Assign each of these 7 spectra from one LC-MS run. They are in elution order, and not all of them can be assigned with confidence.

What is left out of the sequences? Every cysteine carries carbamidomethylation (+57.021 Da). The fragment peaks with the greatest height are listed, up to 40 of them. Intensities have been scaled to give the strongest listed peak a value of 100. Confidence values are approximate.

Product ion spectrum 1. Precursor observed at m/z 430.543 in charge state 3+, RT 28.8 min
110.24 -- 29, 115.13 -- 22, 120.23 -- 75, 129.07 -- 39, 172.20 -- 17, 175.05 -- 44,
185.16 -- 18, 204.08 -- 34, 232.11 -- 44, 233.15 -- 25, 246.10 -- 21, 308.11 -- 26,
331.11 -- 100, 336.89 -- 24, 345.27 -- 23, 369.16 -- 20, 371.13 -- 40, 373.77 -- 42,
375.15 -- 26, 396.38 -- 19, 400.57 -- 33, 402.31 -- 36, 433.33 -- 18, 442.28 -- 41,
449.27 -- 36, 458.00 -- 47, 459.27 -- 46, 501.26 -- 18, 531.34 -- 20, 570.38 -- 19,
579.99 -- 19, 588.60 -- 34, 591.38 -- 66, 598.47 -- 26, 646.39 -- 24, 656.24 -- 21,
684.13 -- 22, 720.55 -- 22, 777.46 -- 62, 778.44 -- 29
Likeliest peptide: GGGGFHGGGFQVGR
Posterior probability: 99%
Other possibilities: -
Fragment annotation: y1+ +R (175.05), y2+ +G (232.11), y3+ +V (331.11), y4+ +Q (459.27), y8+ (777.46), y9++ +H (458.00), y10++ +F (531.34), y11+++ +G (373.77), y12++ +G (588.60), b3+ +GGG (172.20), b9+ (684.13), y6-NH3+ (646.39), b2+ or b4++ (115.13), imm(F) (120.23), y8+ isotope (778.44)

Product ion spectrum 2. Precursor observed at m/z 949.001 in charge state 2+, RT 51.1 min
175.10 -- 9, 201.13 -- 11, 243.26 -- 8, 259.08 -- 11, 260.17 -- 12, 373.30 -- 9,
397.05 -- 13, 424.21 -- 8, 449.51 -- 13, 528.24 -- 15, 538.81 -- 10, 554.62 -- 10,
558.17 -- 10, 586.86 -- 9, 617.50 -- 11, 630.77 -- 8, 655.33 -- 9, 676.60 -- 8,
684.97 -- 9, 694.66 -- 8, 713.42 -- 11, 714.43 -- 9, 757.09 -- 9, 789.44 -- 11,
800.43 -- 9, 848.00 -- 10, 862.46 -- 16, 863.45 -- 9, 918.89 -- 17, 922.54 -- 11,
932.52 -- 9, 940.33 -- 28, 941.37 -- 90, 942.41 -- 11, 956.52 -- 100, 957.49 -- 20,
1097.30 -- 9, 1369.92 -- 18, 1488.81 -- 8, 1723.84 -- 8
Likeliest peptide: RIEEGQIDPSFVITHR
Posterior probability: 90%
Other possibilities: -
Fragment annotation: y1+ +R (175.10), y8+ (956.52), y12+ (1369.92), b4+ (528.24), b6+ +GQ (713.42), b8+ +ID (941.37), y12-H2O++ (676.60), y15-NH3+ (1723.84), p-H2O++ (940.33), b8+ isotope (942.41), y8+ isotope (957.49)

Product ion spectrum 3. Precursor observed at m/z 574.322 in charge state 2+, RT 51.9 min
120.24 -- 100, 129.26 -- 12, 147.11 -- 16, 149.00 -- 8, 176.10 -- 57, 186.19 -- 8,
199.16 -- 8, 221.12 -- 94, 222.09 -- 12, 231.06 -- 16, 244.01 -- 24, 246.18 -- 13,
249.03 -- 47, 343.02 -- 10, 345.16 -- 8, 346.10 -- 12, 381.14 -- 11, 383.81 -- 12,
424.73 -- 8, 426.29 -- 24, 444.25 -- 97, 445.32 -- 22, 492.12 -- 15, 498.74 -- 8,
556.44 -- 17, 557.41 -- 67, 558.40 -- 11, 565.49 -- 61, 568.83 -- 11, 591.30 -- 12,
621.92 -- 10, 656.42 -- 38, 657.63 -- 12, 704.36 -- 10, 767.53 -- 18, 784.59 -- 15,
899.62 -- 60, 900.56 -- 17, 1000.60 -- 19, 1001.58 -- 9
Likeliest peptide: FTDQVLPTVK
Posterior probability: 99%
Other possibilities: -
Fragment annotation: y1+ +K (147.11), y2+ +V (246.18), y4+ +PT (444.25), y5+ +L (557.41), y6+ +V (656.42), y7+ +Q (784.59), y8+ +D (899.62), y9+ +T (1000.60), b2+ +FT (249.03), b4+ +DQ (492.12), b5+ +V (591.30), b6+ +L (704.36), b9+ +PTV (1001.58), y4-H2O+ (426.29), y7-NH3+ (767.53), b2-H2O+ (231.06), b3-H2O+ (346.10), a2+ (221.12), p-H2O++ (565.49), y4+ isotope (445.32), y5+ isotope (558.40), y8+ isotope (900.56)

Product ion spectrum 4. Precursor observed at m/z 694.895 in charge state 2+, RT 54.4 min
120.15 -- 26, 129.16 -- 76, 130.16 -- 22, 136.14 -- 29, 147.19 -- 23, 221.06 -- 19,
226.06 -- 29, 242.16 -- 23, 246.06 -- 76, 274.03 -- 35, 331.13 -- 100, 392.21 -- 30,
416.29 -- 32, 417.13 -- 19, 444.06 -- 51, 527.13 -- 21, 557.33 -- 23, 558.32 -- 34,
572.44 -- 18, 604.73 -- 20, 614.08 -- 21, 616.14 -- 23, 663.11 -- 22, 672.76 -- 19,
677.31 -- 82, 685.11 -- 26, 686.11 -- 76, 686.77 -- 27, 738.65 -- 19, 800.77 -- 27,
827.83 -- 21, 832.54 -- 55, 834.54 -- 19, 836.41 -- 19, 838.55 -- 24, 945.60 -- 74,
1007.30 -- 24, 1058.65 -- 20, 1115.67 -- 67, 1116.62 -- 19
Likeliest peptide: CIGLITVKDIEK
Posterior probability: 90%
Other possibilities: -
Fragment annotation: y1+ +K (147.19), y7+ (832.54), y8+ +I (945.60), y9+ +L (1058.65), y10+ +G (1115.67), y10++ (558.32), b2+ +CI (274.03), b3+ +G (331.13), b5+ +LI (557.33), y1-H2O+ (129.16), a2+ (246.06), a4+ (416.29), p-H2O++ (686.11), y10+ isotope (1116.62)

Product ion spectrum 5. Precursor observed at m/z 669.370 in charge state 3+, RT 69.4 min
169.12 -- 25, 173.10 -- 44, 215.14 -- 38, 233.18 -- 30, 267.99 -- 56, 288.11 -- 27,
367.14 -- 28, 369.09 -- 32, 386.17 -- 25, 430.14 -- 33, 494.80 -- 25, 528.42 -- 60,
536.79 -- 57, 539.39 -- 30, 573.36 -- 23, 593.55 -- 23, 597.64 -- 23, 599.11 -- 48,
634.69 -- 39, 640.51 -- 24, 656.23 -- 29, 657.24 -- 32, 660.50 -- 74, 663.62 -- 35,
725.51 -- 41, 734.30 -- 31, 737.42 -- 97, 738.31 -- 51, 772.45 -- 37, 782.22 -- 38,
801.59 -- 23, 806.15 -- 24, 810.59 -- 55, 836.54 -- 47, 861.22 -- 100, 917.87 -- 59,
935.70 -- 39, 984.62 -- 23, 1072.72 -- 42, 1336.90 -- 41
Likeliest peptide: ATLTGILTYHVVPGTYTAK
Posterior probability: 99%
Other possibilities: -
Fragment annotation: y6+ (640.51), y7+ +P (737.42), y8+ +V (836.54), y9+ +V (935.70), y10+ +H (1072.72), y12+ +TY (1336.90), y13++ +L (725.51), y14++ +I (782.22), y15++ +G (810.59), y16++ +T (861.22), y17++ +L (917.87), b2+ +AT (173.10), y15-H2O++ (801.59), b6-H2O+ (539.39), y10++ or b10++ (536.79), p-H2O+++ (663.62), y7+ isotope (738.31)

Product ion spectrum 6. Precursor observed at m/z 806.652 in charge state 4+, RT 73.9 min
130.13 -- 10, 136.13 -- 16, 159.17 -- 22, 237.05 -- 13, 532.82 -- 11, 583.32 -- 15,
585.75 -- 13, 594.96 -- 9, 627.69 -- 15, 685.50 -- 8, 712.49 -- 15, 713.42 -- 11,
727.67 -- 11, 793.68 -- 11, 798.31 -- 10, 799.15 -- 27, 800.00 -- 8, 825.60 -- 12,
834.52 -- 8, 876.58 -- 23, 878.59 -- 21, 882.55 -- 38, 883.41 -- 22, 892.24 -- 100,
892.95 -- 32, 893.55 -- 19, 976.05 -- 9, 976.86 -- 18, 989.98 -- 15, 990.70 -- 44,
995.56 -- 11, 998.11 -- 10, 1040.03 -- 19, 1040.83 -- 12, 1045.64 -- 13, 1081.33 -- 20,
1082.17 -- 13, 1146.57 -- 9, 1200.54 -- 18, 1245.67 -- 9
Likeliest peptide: GGDELNRPRPGLNYGWPVVTYGIEYSGEK
Posterior probability: 90%
Other possibilities: -
Fragment annotation: y5+ (583.32), y6+ +E (712.49), y7+ +I (825.60), y8+ +G (882.55), y9+ +Y (1045.64), y10+ +T (1146.57), y11+ +V (1245.67), b9+ (995.56), b15++ (799.15), b16++ +W (892.24), b17+++ +P (627.69), b18++ +V (989.98), b19++ +V (1040.03), b22++ +TYG (1200.54), y1-NH3+ (130.13), b20-H2O++ (1081.33), imm(Y) (136.13), imm(W) (159.17), y8+ isotope (883.41)

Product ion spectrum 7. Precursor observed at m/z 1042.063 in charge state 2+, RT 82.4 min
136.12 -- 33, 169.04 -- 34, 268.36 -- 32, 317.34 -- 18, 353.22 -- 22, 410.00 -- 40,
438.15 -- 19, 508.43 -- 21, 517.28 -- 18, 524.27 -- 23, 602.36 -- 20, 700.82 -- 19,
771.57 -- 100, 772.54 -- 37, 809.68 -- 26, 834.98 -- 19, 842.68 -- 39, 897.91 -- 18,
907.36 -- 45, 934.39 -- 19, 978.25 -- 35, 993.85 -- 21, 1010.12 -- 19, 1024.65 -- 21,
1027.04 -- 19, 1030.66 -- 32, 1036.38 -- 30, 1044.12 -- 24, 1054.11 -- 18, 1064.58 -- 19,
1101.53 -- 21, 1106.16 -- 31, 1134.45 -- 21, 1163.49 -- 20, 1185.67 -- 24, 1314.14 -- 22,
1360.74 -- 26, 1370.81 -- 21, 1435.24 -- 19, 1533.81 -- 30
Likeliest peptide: APVLGLYGGADQGIPVATIDR
Posterior probability: 60%
Other possibilities: something else (confidence 40%)
Fragment annotation: b2+ +AP (169.04), b3+ +V (268.36), b5+ +LG (438.15), a4+ (353.22), y7+ or b8+ (771.57), imm(Y) (136.12)

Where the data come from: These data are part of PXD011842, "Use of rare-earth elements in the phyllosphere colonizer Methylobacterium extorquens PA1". The specimen is from Methylorubrum extorquens PA1. The sample: strain: PA1; material: bacterial cells; setting: in planta (Arabidopsis thaliana phyllosphere). Proteolysis was carried out with trypsin. Acquired on Orbitrap Fusion with HCD. Fragment masses are of low resolution, good to about 0.5 m/z.